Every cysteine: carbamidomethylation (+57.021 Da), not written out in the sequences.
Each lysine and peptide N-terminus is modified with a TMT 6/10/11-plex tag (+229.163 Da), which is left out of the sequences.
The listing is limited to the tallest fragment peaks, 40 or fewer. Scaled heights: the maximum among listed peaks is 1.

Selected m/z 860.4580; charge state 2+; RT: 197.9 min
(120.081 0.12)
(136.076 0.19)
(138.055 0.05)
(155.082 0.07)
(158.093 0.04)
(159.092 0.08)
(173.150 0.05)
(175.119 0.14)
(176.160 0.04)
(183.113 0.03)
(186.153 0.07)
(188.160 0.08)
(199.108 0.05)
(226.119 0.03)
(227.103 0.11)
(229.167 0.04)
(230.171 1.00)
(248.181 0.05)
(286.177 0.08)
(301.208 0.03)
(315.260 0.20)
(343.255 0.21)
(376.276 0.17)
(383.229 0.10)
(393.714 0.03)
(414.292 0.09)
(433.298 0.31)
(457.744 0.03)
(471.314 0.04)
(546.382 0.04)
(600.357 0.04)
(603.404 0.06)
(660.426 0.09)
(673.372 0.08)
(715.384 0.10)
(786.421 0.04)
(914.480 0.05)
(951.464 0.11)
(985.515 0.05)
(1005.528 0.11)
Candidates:
1. IAGEDAAGALNWFR, 0.99
Modifications: only the fixed ones | Chemical formula: C75[13C]4H119N20[15N]O22 | Mass error: +4.1 ppm | Explained intensity: 53% | Cleavages seen: 9 of 13 | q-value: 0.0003 | Precursor neutral mass: 1718.901 Da | Order taken from the database: A7-G8, L10-F13
Annotated peaks:
Imm-F 120.081
y1-NH3 158.093
Imm-W 159.092
y1 175.119
intact tag 230.171
a1 315.260
b1 343.255
b2 414.292
b3 471.314
b4 600.357
b5 715.384
b6 786.421
b8 914.480
b9 985.515
y9 1005.528

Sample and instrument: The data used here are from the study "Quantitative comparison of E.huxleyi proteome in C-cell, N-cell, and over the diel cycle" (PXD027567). The sample is from Emiliania huxleyi. The protease here was trypsin. Acquisition: HCD on Q Exactive HF.